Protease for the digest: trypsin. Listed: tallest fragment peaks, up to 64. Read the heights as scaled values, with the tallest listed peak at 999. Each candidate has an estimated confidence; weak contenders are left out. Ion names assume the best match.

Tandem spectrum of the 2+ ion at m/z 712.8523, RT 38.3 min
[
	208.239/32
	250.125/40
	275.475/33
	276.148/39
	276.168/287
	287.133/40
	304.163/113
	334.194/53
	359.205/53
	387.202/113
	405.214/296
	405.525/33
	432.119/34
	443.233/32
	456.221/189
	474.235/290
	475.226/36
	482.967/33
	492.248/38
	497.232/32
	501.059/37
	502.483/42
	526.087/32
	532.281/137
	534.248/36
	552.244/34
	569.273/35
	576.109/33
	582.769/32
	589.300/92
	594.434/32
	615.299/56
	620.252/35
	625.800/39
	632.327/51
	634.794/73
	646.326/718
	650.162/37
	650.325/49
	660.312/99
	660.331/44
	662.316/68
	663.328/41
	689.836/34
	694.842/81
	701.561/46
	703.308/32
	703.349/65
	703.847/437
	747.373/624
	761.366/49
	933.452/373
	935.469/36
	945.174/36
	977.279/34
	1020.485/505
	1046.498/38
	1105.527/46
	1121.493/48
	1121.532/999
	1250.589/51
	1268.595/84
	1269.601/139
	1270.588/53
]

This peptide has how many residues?
It contains 14 residues.

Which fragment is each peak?
  532.281 y6
  589.300 y7
  646.326 y8
  747.373 y9
  933.452 y10
  1020.485 y11
  1121.532 y12
  1268.595 y13
  634.794 y13^2
  304.163 b2
  405.214 b3
  492.248 b4
  1250.589 b13
  625.800 y13-H2O^2
  387.202 b3-H2O
  474.235 b4-H2O
  660.312 b5-H2O
  761.366 b6-H2O
  276.168 a2
  703.847 parent-H2O^2

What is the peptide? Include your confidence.
[Carbamidomethyl]-VFTSWTGGGAAASR 85%

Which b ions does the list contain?
b2, b3, b4 and b13.

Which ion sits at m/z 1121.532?
mz=1121.532; ion=y12; description=the last 12 residues (TSWTGGGAAASR), charge 1+

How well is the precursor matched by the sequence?
The m/z should be 712.8495 in theory, so the error is +3.9 ppm.